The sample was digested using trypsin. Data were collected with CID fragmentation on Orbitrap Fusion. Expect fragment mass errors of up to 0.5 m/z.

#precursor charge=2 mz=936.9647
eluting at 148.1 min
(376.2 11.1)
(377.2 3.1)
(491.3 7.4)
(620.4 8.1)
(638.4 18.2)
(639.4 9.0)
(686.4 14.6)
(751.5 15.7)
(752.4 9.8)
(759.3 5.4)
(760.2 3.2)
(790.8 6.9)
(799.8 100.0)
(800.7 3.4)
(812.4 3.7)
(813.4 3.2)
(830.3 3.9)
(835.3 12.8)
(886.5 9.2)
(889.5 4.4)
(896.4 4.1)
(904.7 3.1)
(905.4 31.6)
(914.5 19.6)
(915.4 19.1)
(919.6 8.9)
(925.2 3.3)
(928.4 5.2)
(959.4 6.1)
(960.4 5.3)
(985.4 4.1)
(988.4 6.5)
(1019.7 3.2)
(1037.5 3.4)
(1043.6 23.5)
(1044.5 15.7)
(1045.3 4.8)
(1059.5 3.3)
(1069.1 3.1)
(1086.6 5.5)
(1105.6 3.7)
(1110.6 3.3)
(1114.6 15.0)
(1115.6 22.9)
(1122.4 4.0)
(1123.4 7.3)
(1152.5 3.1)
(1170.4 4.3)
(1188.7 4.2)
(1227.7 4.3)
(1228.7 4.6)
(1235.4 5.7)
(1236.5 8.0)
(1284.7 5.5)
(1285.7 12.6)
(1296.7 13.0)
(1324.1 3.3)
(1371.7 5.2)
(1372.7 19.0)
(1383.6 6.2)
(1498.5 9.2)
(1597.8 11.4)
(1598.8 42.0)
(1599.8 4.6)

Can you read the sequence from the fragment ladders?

Neutral mass 1871.915 Da (precursor m/z 936.9647, 2+).

Beginning at water plus a proton (19.018), read the y ions from the C-terminus:
y1 376.2: +357.2 = K(+229.16)
y2 491.3: +115.1 = D
y3 638.4: +147.1 = F
y4 751.5: +113.1 = L/I
y5 914.5: +163.0 = Y
y6 1043.6: +129.1 = E
y7 1114.6: +71.0 = A
y8 1227.7: +113.1 = L/I
y9 1284.7: +57.0 = G
y10 1371.7: +87.0 = S
y12 1597.8: +226.1 = a gap consistent with E + P, or L/I + L/I
Remainder from the last y ion to MH+: 275.1 = a gap consistent with C(+57.02) + D, or F + Q, or M(+15.99) + Q

b ladder, starting at 1.007 for a proton, read from the N-terminus:
b? 759.3: +758.3 = a gap, not read here
b? 830.3: +71.0 = A
b? 959.4: +129.1 = E
b? 1122.4: +163.0 = Y

What the steps support is [275.1][226.1]SGLAEYLFDK[TMT6plex]; they leave the rest open. Mass does not tell L from I, so L stands for either.

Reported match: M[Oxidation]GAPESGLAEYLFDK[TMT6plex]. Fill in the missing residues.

The gap of 275.1 is M[Oxidation]GA, calculated 275.094.
The gap of 226.1 is PE, calculated 226.095.
The peptide's calculated mass is 1871.918 Da.

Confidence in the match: 99%
Ions assigned:
y_12²⁺ 799.8
y_6 1043.6
y_5 914.5
y_3 638.4
y_6 isotope 1044.5
y_4 751.5
y_7 1114.6
y_10²⁺ 686.4
y_13²⁺ 835.3
y_12 1597.8
y_1 376.2
y_4 isotope 752.4
y_3 isotope 639.4
y_3-H2O 620.4
y_2 491.3
b_10 959.4
y_9 1284.7
b_8 759.3
y_10 1371.7
y_8 1227.7
b_11 1122.4
b_9 830.3
b_9-H2O 812.4
b_8 isotope 760.2
y_1 isotope 377.2